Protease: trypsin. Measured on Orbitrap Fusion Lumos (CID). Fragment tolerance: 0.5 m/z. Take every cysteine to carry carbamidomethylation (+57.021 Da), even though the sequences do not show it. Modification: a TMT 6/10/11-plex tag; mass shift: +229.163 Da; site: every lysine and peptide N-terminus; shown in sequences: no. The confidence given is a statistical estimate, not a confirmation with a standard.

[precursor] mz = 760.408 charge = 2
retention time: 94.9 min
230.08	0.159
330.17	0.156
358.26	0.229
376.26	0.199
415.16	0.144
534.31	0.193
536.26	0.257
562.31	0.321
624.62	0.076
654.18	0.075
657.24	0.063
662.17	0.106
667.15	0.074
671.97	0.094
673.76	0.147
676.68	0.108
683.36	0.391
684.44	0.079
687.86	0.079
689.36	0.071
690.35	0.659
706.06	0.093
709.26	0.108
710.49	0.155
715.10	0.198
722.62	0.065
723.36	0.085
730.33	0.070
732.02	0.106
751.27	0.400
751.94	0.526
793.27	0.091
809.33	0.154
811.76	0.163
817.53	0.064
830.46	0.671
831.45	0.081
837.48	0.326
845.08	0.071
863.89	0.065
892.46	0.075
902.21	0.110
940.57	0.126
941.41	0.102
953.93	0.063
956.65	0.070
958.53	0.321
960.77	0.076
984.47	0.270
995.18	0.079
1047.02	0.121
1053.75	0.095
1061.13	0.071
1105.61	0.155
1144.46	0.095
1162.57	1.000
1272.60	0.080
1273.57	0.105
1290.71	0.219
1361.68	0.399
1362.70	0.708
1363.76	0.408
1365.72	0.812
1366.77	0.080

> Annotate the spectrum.
| m/z | ion |
|---|---|
| 376.26 | y1 |
| 536.26 | y2 |
| 683.36 | y3 |
| 830.46 | y4 |
| 958.53 | y5 |
| 1105.61 | y6 |
| 1162.57 | y7 |
| 358.26 | b1 |
| 415.16 | b2 |
| 562.31 | b3 |
| 690.35 | b4 |
| 837.48 | b5 |
| 984.47 | b6 |
| 1144.46 | b7 |
| 330.17 | a1 |
| 534.31 | a3 |
| 956.65 | a6 |
| 751.27 | parent-H2O++ |
| 684.44 | y3 isotope |
| 831.45 | y4 isotope |

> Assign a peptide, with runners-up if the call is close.
* QGFQFFCK - 99%